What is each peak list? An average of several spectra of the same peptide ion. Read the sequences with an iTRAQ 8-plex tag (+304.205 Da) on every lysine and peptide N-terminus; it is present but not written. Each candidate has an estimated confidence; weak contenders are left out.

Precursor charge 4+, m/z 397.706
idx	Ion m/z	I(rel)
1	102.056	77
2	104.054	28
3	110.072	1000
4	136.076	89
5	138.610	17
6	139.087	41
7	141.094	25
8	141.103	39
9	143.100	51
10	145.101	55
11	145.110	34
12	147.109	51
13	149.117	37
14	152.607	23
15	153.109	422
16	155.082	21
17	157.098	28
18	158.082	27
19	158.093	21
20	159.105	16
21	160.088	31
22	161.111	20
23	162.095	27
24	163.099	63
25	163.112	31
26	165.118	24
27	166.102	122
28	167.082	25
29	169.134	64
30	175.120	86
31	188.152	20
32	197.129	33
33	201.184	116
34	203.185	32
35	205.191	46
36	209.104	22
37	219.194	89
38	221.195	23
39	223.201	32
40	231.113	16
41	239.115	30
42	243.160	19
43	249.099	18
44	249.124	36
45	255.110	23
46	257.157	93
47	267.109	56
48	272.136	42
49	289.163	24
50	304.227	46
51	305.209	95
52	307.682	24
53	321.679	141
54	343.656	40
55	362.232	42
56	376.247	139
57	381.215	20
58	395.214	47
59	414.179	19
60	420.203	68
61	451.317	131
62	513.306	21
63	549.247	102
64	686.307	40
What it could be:
1) AHEFLHEMNR, 0.99
PTMs: only the fixed ones | Chemical formula: C62[13C]7H106N21[15N]O19S | Intensity explained: 50% | Bonds covered: 9 of 9 | Protein's organism: Escherichia coli | Order not shown by the fragments: none
Explained peaks: immonium E = 102.056, immonium M = 104.054, immonium H = 110.072, y1-NH3 = 158.093, y1 = 175.120, internal HE-CO = 239.115, internal HE-H2O = 249.099, b2^2 = 257.157, internal HE = 267.109, y2-NH3 = 272.136, y2 = 289.163, intact tag = 305.209, b3^2 = 321.679, y5^2 = 343.656, b1 = 376.247, b4^2 = 395.214, internal HEF = 414.179, y3 = 420.203, b2 = 513.306, y4 = 549.247, y5 = 686.307

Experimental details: Material from Escherichia coli was analysed. Fragmentation type: HCD.